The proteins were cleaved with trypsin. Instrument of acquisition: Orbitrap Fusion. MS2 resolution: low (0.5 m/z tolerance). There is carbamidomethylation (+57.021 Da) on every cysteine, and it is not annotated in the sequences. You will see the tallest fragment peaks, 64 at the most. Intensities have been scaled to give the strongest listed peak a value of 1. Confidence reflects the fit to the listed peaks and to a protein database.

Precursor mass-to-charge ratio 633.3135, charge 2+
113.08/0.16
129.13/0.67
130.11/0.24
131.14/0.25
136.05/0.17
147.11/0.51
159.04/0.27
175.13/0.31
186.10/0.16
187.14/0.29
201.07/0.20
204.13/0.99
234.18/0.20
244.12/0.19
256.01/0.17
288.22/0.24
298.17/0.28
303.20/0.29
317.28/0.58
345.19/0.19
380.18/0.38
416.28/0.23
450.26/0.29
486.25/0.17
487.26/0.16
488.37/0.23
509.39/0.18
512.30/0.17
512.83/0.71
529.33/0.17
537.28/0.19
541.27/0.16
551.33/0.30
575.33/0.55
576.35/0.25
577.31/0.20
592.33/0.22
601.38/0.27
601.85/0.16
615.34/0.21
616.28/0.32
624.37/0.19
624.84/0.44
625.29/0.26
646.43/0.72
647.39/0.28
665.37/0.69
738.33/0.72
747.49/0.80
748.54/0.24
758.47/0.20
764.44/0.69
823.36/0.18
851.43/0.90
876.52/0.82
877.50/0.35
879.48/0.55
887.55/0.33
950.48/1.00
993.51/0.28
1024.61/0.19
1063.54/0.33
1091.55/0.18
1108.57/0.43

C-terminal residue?
It is arginine (R).

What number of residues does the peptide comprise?
Residue count: 13.

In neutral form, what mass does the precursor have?
In daltons, 1264.612, from (m/z − 1.00728) × 2.

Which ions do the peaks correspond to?
175.13 = y1 | 288.22 = y2 | 488.37 = y4 | 575.33 = y5 | 646.43 = y6 | 747.49 = y7 | 876.52 = y8 | 512.30 = y9^2+ | 129.13 = b2 | 186.10 = b3 | 1091.55 = b12 | 624.37 = precursor-H2O^2+ | 576.35 = y5 13C | 647.39 = y6 13C | 748.54 = y7 13C | 877.50 = y8 13C

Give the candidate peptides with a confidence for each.
GAGGM[+15.9949]ETASSILR
P(correct): 0.99

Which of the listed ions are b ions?
b2, b3 and b12.